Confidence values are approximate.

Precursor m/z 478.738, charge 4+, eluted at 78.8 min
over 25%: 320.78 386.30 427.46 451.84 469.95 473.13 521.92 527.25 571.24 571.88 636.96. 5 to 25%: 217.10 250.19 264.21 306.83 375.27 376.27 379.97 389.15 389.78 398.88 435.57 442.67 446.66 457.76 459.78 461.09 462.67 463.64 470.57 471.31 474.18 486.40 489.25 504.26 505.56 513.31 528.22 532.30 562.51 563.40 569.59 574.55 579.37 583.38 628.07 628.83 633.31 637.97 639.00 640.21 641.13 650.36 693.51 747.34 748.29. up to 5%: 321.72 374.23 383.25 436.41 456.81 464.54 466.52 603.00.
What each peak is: 375.27 = y3 | 504.26 = y4 | 633.31 = y5 | 747.34 = y6 | 374.23 = y6^2 | 442.67 = y7^2 | 486.40 = y8^2 | 521.92 = y9^2 | 571.24 = y10^2 | 636.96 = y11^2 | 693.51 = y12^2 | 527.25 = b2 | 264.21 = b2^2 | 320.78 = b3^2 | 386.30 = b4^2 | 471.31 = b6^2 | 583.38 = b8^2 | 427.46 = b9^3 | 528.22 = b2 M+1 | 748.29 = y6 M+1
Call: [TMT6plex]-C[Carbamidomethyl]HLMVASHNEESIR
Match probability: 0.99
Modifications: a TMT 6/10/11-plex tag on the N-terminus and carbamidomethylation on C1
Elemental formula: C76[13C]4H131N24[15N]O25S2
Theoretical neutral mass: 1910.9294 Da
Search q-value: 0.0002
Protein match: Hydroxyproline dehydrogenase (Prodh2, Q2V057)
Position in protein: 353-366
Taxon: Rattus norvegicus
Precursor neutral mass: 1910.923 Da
Stretches of unproven order: C1-H2, S12-R14

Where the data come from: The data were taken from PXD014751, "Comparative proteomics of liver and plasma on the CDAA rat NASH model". Derived from Rattus norvegicus. Conditions of this sample: strain: Han Wistar (RjHan:WI); time: 12 weeks on diet; diet: CDAA and CSAA animals mixed in one TMT plex. Digest: trypsin. Spectra were acquired by CID fragmentation; the instrument was Orbitrap Fusion Lumos. Expect fragment mass errors of up to 0.5 m/z.